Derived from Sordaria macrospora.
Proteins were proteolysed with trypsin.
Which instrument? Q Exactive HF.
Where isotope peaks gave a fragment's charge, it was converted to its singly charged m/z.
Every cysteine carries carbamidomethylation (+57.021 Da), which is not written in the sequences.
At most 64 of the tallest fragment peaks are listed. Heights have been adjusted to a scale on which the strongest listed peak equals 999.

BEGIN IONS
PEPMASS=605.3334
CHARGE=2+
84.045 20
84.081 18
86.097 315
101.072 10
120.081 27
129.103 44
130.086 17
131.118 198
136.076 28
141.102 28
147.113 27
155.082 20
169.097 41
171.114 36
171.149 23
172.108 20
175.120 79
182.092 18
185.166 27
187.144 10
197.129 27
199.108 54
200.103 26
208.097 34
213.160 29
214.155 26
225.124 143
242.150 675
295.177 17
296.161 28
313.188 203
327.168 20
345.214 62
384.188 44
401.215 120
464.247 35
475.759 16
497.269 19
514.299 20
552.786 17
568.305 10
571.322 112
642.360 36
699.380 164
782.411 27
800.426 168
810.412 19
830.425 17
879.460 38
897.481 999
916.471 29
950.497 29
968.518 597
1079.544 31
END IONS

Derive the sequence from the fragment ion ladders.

Charge 2+ and m/z 605.3334 put the neutral mass of the precursor at 1208.652 Da.

y-ion series, C-terminus onward, starting at 19.018 (water plus a proton):
y1 175.120: +156.102 = R
y3 401.215: +226.095 = a gap that may be E + P (this step gives no order)
y4 514.299: +113.084 = L/I
y5 571.322: +57.023 = G
y6 642.360: +71.038 = A
y7 699.380: +57.020 = G
y8 800.426: +101.046 = T
y9 897.481: +97.055 = P
y10 968.518: +71.037 = A
What remains between the final y ion and the whole peptide (MH+)? 241.14 = a gap that may be L/I + Q (this step gives no order)

With a proton (1.007) as the starting point, the b ladder from the N-terminus reads:
b2 242.150: +241.143 = a gap that may be L/I + Q (this step gives no order)
b3 313.188: +71.038 = A
b(n) 568.305: +255.117 = residues left unassigned

Together the steps give [241.143]APTGAGL[226.095]R, with each open stretch written as its mass. Any L could be I.

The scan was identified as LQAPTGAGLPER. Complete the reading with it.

241.143 = LQ (calculated 241.143)
226.095 = PE (calculated 226.095)
Peptide mass: 1208.651 Da (calculated).

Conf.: secure, 99%
Explained peaks: 84.05 imm. E-H2O, 86.10 imm. L/I, 101.07 imm. Q, 141.10 internal-AP-CO, 169.10 internal-AP, 171.11 internal-GL, 172.11 internal-QA-CO, 175.12 y1, 199.11 internal-PT, 200.10 internal-QA, 214.16 a2, 225.12 b2-NH3, 242.15 b2, 295.18 b3-H2O, 296.16 b3-NH3, 313.19 b3, 327.17 internal-APTG, 384.19 y3-NH3, 401.22 y3, 475.76 y10-H2O++, 497.27 y4-NH3, 514.30 y4, 568.31 b6, 571.32 y5, 642.36 y6, 699.38 y7, 782.41 y8-H2O, 800.43 y8, 897.48 y9, 968.52 y10, 1079.54 y11-NH3